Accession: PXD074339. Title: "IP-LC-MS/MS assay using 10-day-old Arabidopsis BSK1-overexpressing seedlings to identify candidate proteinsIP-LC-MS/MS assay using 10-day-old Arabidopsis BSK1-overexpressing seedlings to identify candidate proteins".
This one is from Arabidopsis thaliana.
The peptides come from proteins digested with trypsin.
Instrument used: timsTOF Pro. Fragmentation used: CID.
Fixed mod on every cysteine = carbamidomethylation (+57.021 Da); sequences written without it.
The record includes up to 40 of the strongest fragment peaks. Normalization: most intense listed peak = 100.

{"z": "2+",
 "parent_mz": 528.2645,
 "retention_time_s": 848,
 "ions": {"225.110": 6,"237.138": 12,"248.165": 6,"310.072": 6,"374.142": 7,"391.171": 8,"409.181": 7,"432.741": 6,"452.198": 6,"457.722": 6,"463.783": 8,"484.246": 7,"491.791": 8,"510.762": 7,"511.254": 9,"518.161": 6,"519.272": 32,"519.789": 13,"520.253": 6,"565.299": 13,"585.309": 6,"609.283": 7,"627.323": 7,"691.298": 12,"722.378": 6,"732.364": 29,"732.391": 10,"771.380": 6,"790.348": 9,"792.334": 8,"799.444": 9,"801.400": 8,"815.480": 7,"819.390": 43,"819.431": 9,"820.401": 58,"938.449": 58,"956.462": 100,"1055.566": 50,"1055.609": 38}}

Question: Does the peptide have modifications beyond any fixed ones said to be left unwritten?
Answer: Nope.

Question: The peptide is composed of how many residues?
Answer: It has 9 residues.

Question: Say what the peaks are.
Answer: 248.165 (y2 +TK) | 732.364 (y6) | 956.462 (y8 +HS) | 237.138 (b2 +VH) | 938.449 (y8-H2O) | 409.181 (internal SFSS)

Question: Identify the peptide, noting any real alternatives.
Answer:
#1 VHSFSSYTK (confidence 98%)

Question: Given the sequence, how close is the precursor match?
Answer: theoretical_mz=528.2615; error=+5.8 ppm.

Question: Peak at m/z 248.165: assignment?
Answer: The ion y2 accounts for m/z 248.165: the last 2 residues (TK), charge 1+.